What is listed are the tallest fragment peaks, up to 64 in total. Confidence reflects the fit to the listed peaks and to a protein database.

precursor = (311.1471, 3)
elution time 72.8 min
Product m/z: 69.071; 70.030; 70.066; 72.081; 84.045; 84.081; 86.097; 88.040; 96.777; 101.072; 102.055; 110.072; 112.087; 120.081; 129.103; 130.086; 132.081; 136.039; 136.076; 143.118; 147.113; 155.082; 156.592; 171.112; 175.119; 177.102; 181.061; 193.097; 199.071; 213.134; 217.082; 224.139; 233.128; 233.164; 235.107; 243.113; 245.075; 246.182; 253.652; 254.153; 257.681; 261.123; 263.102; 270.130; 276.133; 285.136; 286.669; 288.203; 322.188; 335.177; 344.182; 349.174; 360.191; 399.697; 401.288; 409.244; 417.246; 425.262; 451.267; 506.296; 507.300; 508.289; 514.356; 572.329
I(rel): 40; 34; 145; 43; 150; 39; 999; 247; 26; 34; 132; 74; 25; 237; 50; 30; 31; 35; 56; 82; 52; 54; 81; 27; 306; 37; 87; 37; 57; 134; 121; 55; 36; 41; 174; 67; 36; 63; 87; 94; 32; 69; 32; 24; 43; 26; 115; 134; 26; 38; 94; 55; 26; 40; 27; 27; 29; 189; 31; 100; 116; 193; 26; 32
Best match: DEDFIHR, probability 95%
Molecular formula: C40H58N12O14; Theoretical neutral mass: 930.4195 Da; Intensity explained: 57%; Backbone bonds with an ion: 5 of 6; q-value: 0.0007; Neutral mass: 930.419 Da
Fragment annotation: {"y(1)": 175.119, "y(2)(2+)": 156.592, "y(3)": 425.262, "y(3)(2+)": 213.134, "y(4)": 572.329, "y(4)(2+)": 286.669, "y(5)(2+)": 344.182, "b(2)": 245.075, "y(5)-18(2+)": 335.177, "y(6)-18(2+)": 399.697, "a(1)": 88.040, "a(2)": 217.082, "int(DF-28)": 235.107, "int(DF)": 263.102, "immonium E-18": 84.045, "immonium L/I": 86.097, "immonium E": 102.055, "immonium H": 110.072, "immonium R-17": 112.087, "immonium F": 120.081}

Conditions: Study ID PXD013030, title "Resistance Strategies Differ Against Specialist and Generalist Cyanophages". Sample conditions: organism: Synechococcus; treatment: cyanophage infection. Digestion enzyme: trypsin. Fragment spectra were generated by HCD and measured on Q Exactive.